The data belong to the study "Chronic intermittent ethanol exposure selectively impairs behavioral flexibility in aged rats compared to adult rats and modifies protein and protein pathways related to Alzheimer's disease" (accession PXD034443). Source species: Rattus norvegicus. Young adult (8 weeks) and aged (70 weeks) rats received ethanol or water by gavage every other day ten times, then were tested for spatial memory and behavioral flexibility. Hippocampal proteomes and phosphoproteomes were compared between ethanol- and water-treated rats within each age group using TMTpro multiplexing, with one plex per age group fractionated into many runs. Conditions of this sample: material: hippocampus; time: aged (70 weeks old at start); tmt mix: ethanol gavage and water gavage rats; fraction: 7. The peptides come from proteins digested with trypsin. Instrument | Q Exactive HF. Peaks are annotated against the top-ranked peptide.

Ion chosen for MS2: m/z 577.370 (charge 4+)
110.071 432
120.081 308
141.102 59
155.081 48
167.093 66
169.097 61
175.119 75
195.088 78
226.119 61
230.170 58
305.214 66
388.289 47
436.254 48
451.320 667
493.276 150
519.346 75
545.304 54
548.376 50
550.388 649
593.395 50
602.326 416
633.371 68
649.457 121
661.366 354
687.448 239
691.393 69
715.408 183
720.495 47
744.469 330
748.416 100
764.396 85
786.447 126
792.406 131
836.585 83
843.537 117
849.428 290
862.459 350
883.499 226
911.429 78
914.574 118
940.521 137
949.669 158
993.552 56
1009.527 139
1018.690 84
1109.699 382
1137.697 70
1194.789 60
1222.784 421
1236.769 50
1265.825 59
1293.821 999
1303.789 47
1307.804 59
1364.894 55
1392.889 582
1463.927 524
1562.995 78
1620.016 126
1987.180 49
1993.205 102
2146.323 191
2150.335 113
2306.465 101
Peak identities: 451.320 [y(1)+ +K(+304.21)] | 550.388 [y(2)+ +V] | 687.448 [y(3)+ +H] | 744.469 [y(4)+ +G] | 843.537 [y(5)+ +V] | 914.574 [y(6)+ +A] | 836.585 [b(2)+ +(+304.21)-K(+304.21)V] | 949.669 [b(3)+ +L] | 1109.699 [b(4)+ +C(+57.02)] | 1222.784 [b(5)+ +L] | 1293.821 [b(6)+ +A] | 1392.889 [b(7)+ +V] | 1463.927 [b(8)+ +A] | 1562.995 [b(9)+ +V] | 1620.016 [b(10)+ +G] | 1194.789 [a(5)+] | 1265.825 [a(6)+] | 1364.894 [a(7)+] | 2306.465 [prec+] | 167.093 [internal GH-CO] | 195.088 [internal GH] | 110.071 [H immonium] | 305.214 [intact tag]
Top hit: (+304.21)-K(+304.21)VLC(+57.02)LAVAVGHVK(+304.21)
Reliability: 99%
Chemical formula: C87[13C]21H187N21[15N]6O24S
Explained intensity: 57%
Cleavages seen: 11 of 12
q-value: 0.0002
Neutral mass: 2305.451 Da
Order taken from the database: K1-V2
Probable co-eluting peptide: (+304.21)-MGPAMGPALGAGIER (3+, m/z 577.98): 175.119 [y(1)+] | 493.276 [b(2)+] | 545.304 [y(5)+] | 602.326 [y(6)+] | 661.366 [b(4)+] | 715.408 [y(7)+] | 786.447 [y(8)+] | 792.406 [b(5)+] | 849.428 [b(6)+] | 883.499 [y(9)+] | 940.521 [y(10)+]